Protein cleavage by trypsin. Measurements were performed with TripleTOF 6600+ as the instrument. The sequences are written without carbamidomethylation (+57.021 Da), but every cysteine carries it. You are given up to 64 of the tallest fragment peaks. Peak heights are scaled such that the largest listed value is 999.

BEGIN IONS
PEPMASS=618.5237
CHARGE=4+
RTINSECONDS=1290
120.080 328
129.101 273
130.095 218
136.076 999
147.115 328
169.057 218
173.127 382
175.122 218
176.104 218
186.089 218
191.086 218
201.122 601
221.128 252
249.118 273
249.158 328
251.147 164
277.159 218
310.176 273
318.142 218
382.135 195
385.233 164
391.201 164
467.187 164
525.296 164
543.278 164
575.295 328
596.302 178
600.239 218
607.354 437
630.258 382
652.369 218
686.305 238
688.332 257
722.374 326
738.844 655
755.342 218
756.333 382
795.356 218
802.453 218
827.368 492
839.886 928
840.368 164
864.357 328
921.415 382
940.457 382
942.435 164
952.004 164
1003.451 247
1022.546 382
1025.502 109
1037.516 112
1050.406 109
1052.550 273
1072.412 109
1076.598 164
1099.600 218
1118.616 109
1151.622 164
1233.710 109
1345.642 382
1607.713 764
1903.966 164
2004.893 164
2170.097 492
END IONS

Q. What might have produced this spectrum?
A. FTSMYYAMMDQDHKDPTVYK
Probability: 0.99

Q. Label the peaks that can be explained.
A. 120.08 -> imm. F; 129.10 -> y1-H2O; 136.08 -> imm. Y; 147.12 -> y1; 173.13 -> int. TV-CO; 201.12 -> int. TV; 221.13 -> a2; 310.18 -> y2; 318.14 -> b3-H2O; 543.28 -> y9-NH3^2+; 607.35 -> y5; 630.26 -> b5; 722.37 -> y6; 738.84 -> y12^2+; 795.36 -> y13-H2O^2+; 839.89 -> y14^2+; 864.36 -> b7; 921.42 -> y15^2+; 1345.64 -> y11; 1607.71 -> y13; 2004.89 -> y16

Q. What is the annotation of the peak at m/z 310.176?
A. The peak at m/z 310.176 comes from y2, that is, the last 2 residues (YK), charge 1+.